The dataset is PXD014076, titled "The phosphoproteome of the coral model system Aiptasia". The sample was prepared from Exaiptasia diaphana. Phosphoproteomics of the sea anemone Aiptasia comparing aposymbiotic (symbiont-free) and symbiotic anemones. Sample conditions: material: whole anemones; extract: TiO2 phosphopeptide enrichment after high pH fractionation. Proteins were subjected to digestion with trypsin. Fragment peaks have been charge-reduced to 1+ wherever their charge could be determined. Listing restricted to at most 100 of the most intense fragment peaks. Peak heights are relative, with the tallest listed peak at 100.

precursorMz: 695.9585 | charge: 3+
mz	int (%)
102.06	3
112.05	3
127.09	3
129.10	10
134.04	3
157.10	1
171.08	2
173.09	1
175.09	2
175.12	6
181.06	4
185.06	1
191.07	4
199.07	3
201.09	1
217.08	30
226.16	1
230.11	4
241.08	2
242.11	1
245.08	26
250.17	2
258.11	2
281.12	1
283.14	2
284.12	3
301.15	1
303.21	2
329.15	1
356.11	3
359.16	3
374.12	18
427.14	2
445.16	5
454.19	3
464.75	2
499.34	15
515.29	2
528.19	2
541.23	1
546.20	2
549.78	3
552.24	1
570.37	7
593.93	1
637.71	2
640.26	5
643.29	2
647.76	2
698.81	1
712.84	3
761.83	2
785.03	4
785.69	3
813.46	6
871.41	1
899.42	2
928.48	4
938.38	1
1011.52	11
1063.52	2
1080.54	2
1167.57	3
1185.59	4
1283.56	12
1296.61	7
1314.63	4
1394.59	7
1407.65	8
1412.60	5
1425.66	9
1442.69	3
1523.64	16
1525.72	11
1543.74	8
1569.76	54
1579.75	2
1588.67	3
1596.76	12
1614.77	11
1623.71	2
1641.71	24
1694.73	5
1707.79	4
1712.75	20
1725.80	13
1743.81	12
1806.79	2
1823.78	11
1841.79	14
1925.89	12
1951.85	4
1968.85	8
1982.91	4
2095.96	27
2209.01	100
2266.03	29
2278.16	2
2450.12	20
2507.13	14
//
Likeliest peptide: DEEATQESST[Phospho]DNEAPVKR (confidence 0.65) or DEEATQESS[Phospho]TDNEAPVKR (confidence 0.30)
The fragments leave the site open.
From protein: High mobility group protein HMGI-C-like (A0A913XIB5); Location: 16-33; Neutral mass: 2084.854 Da
Assignments for the first candidate: 102.06 = imm. E, 173.09 = int(AT), 175.12 = y1, 201.09 = int(EA), 217.08 = a2, 230.11 = int(TQ), 245.08 = b2, 250.17 = y4++, 258.11 = int(QE), 283.14 = int(ATQ-H2O), 301.15 = int(ATQ), 303.21 = y2, 356.11 = b3-H2O, 359.16 = int(TQE), 374.12 = b3, 427.14 = b4-H2O, 445.16 = b4, 464.75 = y8++, 499.34 = y4, 528.19 = b5-H2O, 546.20 = b5, 549.78 = y10-H3PO4++, 570.37 = y5, 761.83 = y13-H2O++, 813.46 = y7, 928.48 = y8, 1011.52 = y9-H3PO4, 1185.59 = y11-H3PO4, 1283.56 = y11, 1314.63 = y12-H3PO4, 1394.59 = y12-H2O, 1412.60 = y12, 1442.69 = y13-H3PO4, 1523.64 = y13-NH3, 1543.74 = y14-H3PO4, 1614.77 = y15-H3PO4, 1623.71 = y14-H2O, 1641.71 = y14, 1694.73 = y15-H2O, 1712.75 = y15, 1743.81 = y16-H3PO4, 1823.78 = y16-H2O, 1841.79 = y16